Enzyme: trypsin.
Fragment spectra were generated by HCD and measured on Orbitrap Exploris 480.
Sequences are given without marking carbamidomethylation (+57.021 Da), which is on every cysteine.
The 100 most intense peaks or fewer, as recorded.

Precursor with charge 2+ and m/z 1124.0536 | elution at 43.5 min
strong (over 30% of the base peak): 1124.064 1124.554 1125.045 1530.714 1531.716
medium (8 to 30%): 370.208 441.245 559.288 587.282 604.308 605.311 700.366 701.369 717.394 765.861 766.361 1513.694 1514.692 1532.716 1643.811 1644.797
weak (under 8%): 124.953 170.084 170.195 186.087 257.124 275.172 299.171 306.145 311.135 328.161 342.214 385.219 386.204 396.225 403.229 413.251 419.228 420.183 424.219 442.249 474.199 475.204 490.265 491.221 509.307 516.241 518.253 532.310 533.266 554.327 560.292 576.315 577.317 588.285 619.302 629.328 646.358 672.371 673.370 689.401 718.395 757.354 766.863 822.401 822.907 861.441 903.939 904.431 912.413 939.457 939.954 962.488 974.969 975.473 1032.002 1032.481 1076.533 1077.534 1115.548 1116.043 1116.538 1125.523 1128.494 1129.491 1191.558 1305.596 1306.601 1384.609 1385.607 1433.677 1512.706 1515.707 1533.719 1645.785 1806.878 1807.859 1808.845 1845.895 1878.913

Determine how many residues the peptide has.
Residues: 20.

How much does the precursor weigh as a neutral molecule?
The expression (m/z − 1.00728) × 2 evaluates to 2246.093 Da.

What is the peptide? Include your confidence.
LANAAYIPQNDNTNKTDQQK (confidence 99%)

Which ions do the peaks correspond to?
275.172 [y2 +QK], 403.229 [y3 +Q], 518.253 [y4 +D], 619.302 [y5 +T], 861.441 [y7 +NK], 962.488 [y8 +T], 1076.533 [y9 +N], 1191.558 [y10 +D], 1305.596 [y11 +N], 1433.677 [y12 +Q], 1530.714 [y13 +P], 765.861 [y13++], 1643.811 [y14 +I], 822.401 [y14++], 1806.878 [y15 +Y], 903.939 [y15++], 939.457 [y16++ +A], 974.969 [y17++ +A], 1032.002 [y18++ +N], 299.171 [b3 +LAN], 370.208 [b4 +A], 441.245 [b5 +A], 604.308 [b6 +Y], 717.394 [b7 +I], 385.219 [y3-H2O], 386.204 [y3-NH3], 1512.706 [y13-H2O], 1513.694 [y13-NH3], 757.354 [y13-NH3++], 424.219 [b5-NH3], 587.282 [b6-NH3], 700.366 [b7-NH3], 342.214 [a4], 413.251 [a5], 576.315 [a6], 689.401 [a7], 1115.548 [prec-NH3++], 186.087 [int AN], 257.124 [int QQ], 306.145 [int AAY], 328.161 [int ANAA], 419.228 [int AAYI], 442.249 [b5 isotope], 577.317 [a6 isotope], 588.285 [b6-NH3 isotope], 605.311 [b6 isotope], 701.369 [b7-NH3 isotope], 718.395 [b7 isotope], 766.361 [y13++ isotope], 766.863 [y13++ 2nd isotope], 822.907 [y14++ isotope], 939.954 [y16++ isotope], 975.473 [y17++ isotope], 1077.534 [y9 isotope], 1116.043 [prec-NH3++ isotope], 1116.538 [prec-NH3++ 2nd isotope], 1306.601 [y11 isotope], 1514.692 [y13-NH3 isotope], 1515.707 [y13-NH3 2nd isotope], 1531.716 [y13 isotope], 1532.716 [y13 2nd isotope], 1533.719 [y13 3rd isotope]

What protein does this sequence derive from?
Cell surface protein (BILFYP9_03248, A0A6N2WDJ3, Bacteroides intestinalis), residues 454 to 473; the same sequence is also encoded elsewhere (other genes: 6).

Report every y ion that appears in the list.
y2, y3, y4, y5, y7, y8, y9, y10, y11, y12, y13, y14, y15, y16, y17 and y18.

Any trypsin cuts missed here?
n = 1; after K15.